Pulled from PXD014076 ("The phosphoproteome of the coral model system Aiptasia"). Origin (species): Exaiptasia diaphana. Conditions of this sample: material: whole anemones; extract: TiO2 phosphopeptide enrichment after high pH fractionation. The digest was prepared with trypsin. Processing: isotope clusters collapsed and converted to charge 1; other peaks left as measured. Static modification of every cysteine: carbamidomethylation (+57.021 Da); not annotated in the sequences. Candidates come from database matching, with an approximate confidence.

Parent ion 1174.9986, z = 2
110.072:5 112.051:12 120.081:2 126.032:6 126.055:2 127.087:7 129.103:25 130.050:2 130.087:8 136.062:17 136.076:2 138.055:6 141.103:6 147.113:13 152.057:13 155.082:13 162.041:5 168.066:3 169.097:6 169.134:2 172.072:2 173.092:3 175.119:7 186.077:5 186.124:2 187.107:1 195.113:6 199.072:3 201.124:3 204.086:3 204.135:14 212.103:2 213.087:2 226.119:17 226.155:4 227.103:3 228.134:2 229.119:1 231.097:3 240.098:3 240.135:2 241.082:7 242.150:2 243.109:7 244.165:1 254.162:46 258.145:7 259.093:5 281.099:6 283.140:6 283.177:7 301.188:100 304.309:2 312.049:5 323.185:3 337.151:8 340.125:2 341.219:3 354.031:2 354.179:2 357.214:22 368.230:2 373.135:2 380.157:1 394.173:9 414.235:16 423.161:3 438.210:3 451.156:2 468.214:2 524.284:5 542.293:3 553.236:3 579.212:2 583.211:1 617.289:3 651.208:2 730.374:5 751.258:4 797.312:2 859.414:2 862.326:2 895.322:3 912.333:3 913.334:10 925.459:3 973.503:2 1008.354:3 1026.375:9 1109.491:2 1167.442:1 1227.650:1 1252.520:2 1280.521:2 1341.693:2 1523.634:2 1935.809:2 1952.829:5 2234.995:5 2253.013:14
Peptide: RPS(+79.97)DDEDDNPGVIEINSDPGK (very high)
PTMs: phosphorylation on S3
Calculated monoisotopic mass: 2347.9805 Da
Mass error: +0.9 ppm
Backbone bonds with an ion: 8 of 20
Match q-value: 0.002
Protein match: Dynamin N-terminal domain-containing protein (A0A913XXL3)
Protein positions: 18-38
Explained peaks: 301.188 = y3, 254.162 = b2, 129.103 = y1-18, 204.135 = y2, 147.113 = y1, 1026.375 = b9-98, 130.087 = y1-17, 283.177 = y3-18, 730.374 = y7, 617.289 = y6, 553.236 = b5-98, 912.333 = b8-98, 323.185 = b3-98, 438.210 = b4-98, 651.208 = b5, 859.414 = y8, 797.312 = b7-98, 186.124 = y2-18, 187.107 = y2-17